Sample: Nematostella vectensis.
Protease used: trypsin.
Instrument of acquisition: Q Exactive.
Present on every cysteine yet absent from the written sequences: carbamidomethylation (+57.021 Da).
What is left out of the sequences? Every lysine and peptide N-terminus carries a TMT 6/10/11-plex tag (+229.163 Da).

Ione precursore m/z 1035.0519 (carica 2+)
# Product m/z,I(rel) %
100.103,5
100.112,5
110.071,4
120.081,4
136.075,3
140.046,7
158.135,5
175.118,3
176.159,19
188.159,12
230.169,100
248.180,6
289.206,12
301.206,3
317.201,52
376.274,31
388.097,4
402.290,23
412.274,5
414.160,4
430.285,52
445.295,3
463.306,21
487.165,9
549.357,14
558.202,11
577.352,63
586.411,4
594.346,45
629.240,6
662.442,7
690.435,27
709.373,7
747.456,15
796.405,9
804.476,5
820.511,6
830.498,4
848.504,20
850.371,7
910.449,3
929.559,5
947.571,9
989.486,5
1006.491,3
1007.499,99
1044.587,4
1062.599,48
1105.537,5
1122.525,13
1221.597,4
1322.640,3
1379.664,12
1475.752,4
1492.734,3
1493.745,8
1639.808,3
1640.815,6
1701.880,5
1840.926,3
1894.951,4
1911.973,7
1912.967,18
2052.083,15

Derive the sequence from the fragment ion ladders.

From precursor m/z 1035.0519 and charge 2+, the neutral mass comes to 2068.089 Da.

Reading from the C-terminal end, the y series starts at water plus a proton (19.018):
y1 376.274: +357.256 = K(+229.16)
y2 463.306: +87.032 = S
y3 594.346: +131.040 = M
y4 709.373: +115.027 = D
y5 796.405: +87.032 = S
y6 910.449: +114.044 = N
y7 1007.499: +97.050 = P
y8 1122.525: +115.026 = D
y9 1221.597: +99.072 = V
y10 1322.640: +101.043 = T
y11 1379.664: +57.024 = G
y12 1492.734: +113.070 = L/I
y13 1639.808: +147.074 = F
Beyond the last y ion, up to the whole peptide (MH+): 429.29 = tentatively L/I + S, or T + V, after taking off the terminal +229.16, order unknown

Reading the b ions from the N-terminus, with a proton (1.007) as the start:
b1 317.201: +316.194 = S with the terminal +229.16
b2 430.285: +113.084 = L/I
b3 577.352: +147.067 = F
b4 690.435: +113.083 = L/I
b5 747.456: +57.021 = G
b6 848.504: +101.048 = T
b7 947.571: +99.067 = V
b8 1062.599: +115.028 = D
b ion 1475.752: +413.153 = unidentified residues
From: last b ion; to: whole peptide (MH+ - H2O); difference: 575.33 = unidentified residues

For the matched peptide, SIFLGTVDPNSDMSK, the calculated mass is 2068.092 Da. Telling L from I takes more than these masses.

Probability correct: 99%
Peak labels: tag ion at 230.169; y_7 at 1007.499; b_3 at 577.352; b_2 at 430.285; b_1 at 317.201; b_8 at 1062.599; y_3 at 594.346; y_1 at 376.274; b_4 at 690.435; a_2 at 402.290; y_2 at 463.306; b_6 at 848.504; b_5 at 747.456; a_3 at 549.357; y_8 at 1122.525; y_11 at 1379.664; a_1 at 289.206; b_7 at 947.571; y_5 at 796.405; a_4 at 662.442; y_4 at 709.373; a_6 at 820.511; b_2-H2O at 412.274; y_7-H2O at 989.486; b_7-H2O at 929.559; y_9 at 1221.597; b_12 at 1475.752; b_6-H2O at 830.498; b_8-H2O at 1044.587; F immonium at 120.081; DPNS internal at 414.160; y_2-H2O at 445.295; y_12 at 1492.734; y_6 at 910.449; y_10 at 1322.640; y_13 at 1639.808